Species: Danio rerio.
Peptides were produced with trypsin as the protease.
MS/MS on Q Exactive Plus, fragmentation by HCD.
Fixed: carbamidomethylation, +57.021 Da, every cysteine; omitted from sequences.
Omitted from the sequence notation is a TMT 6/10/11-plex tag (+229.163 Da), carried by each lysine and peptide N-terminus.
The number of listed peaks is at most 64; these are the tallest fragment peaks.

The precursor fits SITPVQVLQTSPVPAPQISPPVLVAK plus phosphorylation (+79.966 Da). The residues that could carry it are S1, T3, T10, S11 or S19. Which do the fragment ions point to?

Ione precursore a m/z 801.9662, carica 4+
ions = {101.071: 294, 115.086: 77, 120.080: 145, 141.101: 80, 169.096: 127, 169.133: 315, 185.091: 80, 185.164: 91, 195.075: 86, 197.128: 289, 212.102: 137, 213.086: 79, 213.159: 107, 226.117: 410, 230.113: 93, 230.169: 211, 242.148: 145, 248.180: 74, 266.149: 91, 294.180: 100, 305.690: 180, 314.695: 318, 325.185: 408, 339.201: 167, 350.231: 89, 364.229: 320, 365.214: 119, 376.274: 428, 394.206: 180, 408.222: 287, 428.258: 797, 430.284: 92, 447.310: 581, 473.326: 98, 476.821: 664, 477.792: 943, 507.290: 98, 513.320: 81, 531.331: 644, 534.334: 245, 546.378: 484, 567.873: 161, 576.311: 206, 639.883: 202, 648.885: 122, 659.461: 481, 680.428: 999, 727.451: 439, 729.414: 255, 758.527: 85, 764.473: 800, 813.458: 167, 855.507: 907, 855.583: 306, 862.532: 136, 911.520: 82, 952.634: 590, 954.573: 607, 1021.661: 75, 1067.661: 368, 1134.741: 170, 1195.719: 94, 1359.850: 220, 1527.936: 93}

SITPVQVLQTSPVPAPQIS(ph)PPVLVAK, with S19 as the site. Fits S19, not S11: y11^2 at 729.414, y13^2 at 813.458 and y15^2 at 911.520. S19 accounts for y11^2 at 729.414, y13^2 at 813.458 and y15^2 at 911.520, which T10 cannot do. Ion evidence (b3 at 531.331, b6 at 855.507 and b7 at 954.573) fits S19, not T3.

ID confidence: 0.99
Peak labels: 101.071 = imm. Q, 141.101 = internal PA-CO, 169.096 = internal PA, 169.133 = internal PV-CO, 185.091 = internal SP, 185.164 = internal VL-CO, 197.128 = internal PV, 212.102 = internal QT-H2O, 213.159 = internal VL, 226.117 = internal PQ, 230.113 = internal QT, 230.169 = tag ion, 242.148 = internal LQ, 266.149 = internal PAP, 294.180 = internal PVP, 325.185 = internal PVQ, 339.201 = internal PQI, 365.214 = internal PVPA, 376.274 = y1, 394.206 = internal PAPQ, 430.284 = b2, 447.310 = y2, 476.821 = y7^2, 507.290 = internal PAPQI, 513.320 = b3-H2O, 531.331 = b3, 546.378 = y3, 567.873 = y9-H3PO4^2, 659.461 = y4, 680.428 = y11-H3PO4^2, 727.451 = b5, 729.414 = y11^2, 758.527 = y5, 764.473 = y13-H3PO4^2, 813.458 = y13^2, 855.507 = b6, 855.583 = y6, 862.532 = y15-H3PO4^2, 911.520 = y15^2, 952.634 = y7, 954.573 = b7, 1021.661 = y8-H3PO4, 1067.661 = b8, 1134.741 = y9-H3PO4, 1195.719 = b9, 1359.850 = y11-H3PO4, 1527.936 = y13-H3PO4